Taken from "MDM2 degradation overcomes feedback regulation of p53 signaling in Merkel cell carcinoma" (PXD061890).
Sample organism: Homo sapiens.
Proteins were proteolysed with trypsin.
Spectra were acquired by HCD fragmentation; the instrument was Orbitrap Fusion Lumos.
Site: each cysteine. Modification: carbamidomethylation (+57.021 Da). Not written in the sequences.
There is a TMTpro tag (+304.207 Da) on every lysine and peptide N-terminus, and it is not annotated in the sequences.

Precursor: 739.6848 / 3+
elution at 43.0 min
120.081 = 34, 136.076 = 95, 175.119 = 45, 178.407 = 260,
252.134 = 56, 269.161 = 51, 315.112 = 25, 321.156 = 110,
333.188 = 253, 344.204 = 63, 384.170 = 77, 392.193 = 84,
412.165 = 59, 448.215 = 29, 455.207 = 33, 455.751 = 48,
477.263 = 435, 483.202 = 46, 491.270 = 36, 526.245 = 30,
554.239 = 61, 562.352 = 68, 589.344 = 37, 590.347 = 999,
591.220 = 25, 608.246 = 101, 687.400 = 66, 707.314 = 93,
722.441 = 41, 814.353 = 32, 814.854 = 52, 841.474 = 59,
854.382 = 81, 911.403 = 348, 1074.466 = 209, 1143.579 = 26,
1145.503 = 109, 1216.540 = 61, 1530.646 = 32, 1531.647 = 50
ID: GDIPPGCAAYGFVCDGTR
P(correct): 99%
Molecular formula: C89[13C]7H146N24[15N]2O30S2; Precursor mass error: +0.5 ppm; Share of listed intensity explained: 80%; Bonds covered: 14 of 17; Source protein: Host cell factor 1 (HCFC1, P51610); Measured neutral mass: 2216.033 Da; Residues the ladder does not order: G1-D2, P5-G6, G16-T17
Peak annotations: 590.347 b3, 477.263 b2, 911.403 y8, 333.188 y3, 1074.466 y9, 1145.503 y10, 608.246 y5, 136.076 imm Y, 707.314 y6, 854.382 y7, 562.352 a3, 687.400 b4, 1216.540 y11, 554.239 int(PPGCAA), 841.474 b6, 412.165 int(PPGC), 252.134 int(PPG), 814.854 y15²⁺ isotope, 1531.647 y14 isotope, 483.202 int(PPGCA), 175.119 y1, 120.081 imm F, 814.353 y15²⁺, 1530.646 y14, 448.215 y4, 1143.579 b9, 315.112 int(PGC), 591.220 y5-NH3